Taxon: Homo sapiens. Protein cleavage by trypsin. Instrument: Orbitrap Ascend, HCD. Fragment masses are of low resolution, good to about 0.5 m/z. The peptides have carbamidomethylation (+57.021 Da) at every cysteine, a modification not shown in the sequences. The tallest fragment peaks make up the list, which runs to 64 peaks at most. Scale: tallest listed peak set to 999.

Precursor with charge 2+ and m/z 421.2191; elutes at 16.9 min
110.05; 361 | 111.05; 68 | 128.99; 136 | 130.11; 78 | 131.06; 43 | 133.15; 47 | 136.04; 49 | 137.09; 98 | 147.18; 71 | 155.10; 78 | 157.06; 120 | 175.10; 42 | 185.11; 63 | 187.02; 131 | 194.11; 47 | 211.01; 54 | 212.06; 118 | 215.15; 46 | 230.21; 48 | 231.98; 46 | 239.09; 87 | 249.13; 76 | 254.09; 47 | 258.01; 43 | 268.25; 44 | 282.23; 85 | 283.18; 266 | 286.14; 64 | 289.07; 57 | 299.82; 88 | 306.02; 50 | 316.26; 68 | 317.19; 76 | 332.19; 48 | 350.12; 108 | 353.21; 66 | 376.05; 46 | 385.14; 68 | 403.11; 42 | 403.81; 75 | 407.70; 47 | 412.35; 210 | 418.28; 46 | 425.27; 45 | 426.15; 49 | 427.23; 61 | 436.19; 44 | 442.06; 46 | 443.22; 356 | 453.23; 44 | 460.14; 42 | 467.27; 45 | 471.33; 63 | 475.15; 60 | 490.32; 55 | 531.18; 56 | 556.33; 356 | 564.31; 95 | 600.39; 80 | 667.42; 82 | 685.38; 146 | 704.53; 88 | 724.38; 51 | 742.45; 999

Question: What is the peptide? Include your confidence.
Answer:
- VGELCAGK[Label:13C(6)15N(2)]: high

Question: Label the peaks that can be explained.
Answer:
  128.99 a2
  137.09 y1-H2O
  155.10 y1
  157.06 b2
  194.11 y2-H2O
  212.06 y2
  283.18 y3
  286.14 b3
  412.35 precursor-H2O^2
  426.15 y4-NH3
  443.22 y4
  556.33 y5
  667.42 y6-H2O
  685.38 y6
  724.38 y7-H2O
  742.45 y7

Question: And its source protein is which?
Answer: Vinculin (VCL, P18206), residues 309 to 316.